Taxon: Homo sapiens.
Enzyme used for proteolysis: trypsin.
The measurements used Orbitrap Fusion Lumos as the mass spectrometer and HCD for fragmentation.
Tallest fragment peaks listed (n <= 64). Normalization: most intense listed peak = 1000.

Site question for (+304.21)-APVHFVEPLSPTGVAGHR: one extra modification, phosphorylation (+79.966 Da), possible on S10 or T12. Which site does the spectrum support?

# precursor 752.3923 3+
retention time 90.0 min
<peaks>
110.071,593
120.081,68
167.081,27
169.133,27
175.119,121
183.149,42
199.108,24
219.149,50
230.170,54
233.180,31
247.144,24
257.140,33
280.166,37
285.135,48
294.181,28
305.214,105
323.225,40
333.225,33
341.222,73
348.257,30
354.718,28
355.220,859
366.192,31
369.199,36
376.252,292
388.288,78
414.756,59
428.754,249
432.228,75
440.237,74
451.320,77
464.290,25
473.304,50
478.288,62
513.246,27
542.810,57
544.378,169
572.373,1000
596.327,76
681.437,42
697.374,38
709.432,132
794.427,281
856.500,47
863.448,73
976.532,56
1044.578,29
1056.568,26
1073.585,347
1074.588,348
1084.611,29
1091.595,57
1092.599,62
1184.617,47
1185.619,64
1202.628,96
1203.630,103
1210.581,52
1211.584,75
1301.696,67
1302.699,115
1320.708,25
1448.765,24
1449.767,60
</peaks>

When tested against y7 at 697.374 and y8 at 794.427, the placement at S10 holds and the placement at T12 does not. With the modification at S10, the peptide reads (+304.21)-APVHFVEPLS(+79.97)PTGVAGHR.

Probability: 99%
Peaks accounted for: 110.071 -> H immonium, 120.081 -> F immonium, 175.119 -> y1, 199.108 -> internal PT, 219.149 -> internal FV-CO, 247.144 -> internal FV, 257.140 -> internal HF-CO, 285.135 -> internal HF, 305.214 -> tag ion, 348.257 -> a1, 355.220 -> b4++, 369.199 -> y3, 376.252 -> b1, 428.754 -> b5++, 432.228 -> y9-H3PO4++, 440.237 -> y4, 473.304 -> b2, 478.288 -> b6++, 513.246 -> internal HFVE, 542.810 -> b7++, 544.378 -> a3, 572.373 -> b3, 596.327 -> y6, 681.437 -> a4, 697.374 -> y7, 709.432 -> b4, 794.427 -> y8, 856.500 -> b5, 863.448 -> y9-H3PO4, 976.532 -> y10-H3PO4, 1073.585 -> y11-H3PO4, 1074.588 -> y11-H3PO4 isotope, 1084.611 -> b7, 1202.628 -> y12-H3PO4, 1203.630 -> y12-H3PO4 isotope, 1301.696 -> y13-H3PO4, 1448.765 -> y14-H3PO4